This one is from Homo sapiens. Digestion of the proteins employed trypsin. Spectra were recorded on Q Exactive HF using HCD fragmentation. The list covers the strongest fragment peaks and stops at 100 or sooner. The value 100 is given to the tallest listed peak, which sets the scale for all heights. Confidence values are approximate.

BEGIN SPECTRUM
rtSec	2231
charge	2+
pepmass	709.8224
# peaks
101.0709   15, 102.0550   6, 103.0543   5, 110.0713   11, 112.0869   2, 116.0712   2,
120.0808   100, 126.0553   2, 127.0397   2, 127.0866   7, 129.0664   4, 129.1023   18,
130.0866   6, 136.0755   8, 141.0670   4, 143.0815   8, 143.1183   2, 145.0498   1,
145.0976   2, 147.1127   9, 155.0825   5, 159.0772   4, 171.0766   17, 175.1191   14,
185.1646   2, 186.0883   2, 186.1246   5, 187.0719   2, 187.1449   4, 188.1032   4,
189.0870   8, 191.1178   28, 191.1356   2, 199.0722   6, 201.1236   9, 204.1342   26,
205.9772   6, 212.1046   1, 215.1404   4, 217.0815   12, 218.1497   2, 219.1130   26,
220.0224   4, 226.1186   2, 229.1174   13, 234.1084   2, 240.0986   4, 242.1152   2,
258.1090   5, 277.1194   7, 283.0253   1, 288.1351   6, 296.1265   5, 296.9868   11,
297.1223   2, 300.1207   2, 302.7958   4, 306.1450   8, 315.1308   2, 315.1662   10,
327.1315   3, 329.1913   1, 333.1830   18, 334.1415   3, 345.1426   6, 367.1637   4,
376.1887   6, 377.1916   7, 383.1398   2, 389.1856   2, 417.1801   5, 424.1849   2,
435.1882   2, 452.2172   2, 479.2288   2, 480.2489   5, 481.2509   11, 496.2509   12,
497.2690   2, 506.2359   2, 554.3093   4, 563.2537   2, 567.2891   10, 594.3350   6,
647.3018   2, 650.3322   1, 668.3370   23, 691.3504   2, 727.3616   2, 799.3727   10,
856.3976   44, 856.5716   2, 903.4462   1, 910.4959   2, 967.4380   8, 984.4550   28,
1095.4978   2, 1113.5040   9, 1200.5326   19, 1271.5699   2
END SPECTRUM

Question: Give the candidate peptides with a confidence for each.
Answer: FASQ[Deamidated]QGMTAYGTR
Assignment confidence: very strong
Other possibilities: none

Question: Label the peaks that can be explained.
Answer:
ion	m/z
y1	175.1191
y4	496.2509
y5	567.2891
y6	668.3370
y7	799.3727
y8	856.3976
y9	984.4550
y10	1113.5040
y11	1200.5326
y12	1271.5699
b2	219.1130
b3	306.1450
b4	435.1882
y4-NH3	479.2288
y6-H2O	650.3322
y9-NH3	967.4380
y10-H2O	1095.4978
b3-H2O	288.1351
b4-H2O	417.1801
a2	191.1178
internal AS-H2O	141.0670
internal AS	159.0772
internal QG	186.0883
internal SQ[Deamidated]-CO	189.0870
internal SQ[Deamidated]-H2O	199.0722
internal SQ[Deamidated]	217.0815
internal Q[Deamidated]Q	258.1090
internal Q[Deamidated]QG	315.1308
internal SQ[Deamidated]Q-H2O	327.1315
internal SQ[Deamidated]Q	345.1426
immonium Q	101.0709
immonium R-NH3	112.0869
immonium F	120.0808
immonium Y	136.0755

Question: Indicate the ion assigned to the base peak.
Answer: Ion: immonium F. m/z: 120.0808. Corresponds to the immonium ion of phenylalanine.

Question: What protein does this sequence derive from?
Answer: Calponin-1 (CNN1, P51911), residues 173 to 185.

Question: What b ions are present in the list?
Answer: b2, b3 and b4.

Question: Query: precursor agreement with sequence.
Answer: The error is +0.4 ppm, given a calculated m/z of 709.8221.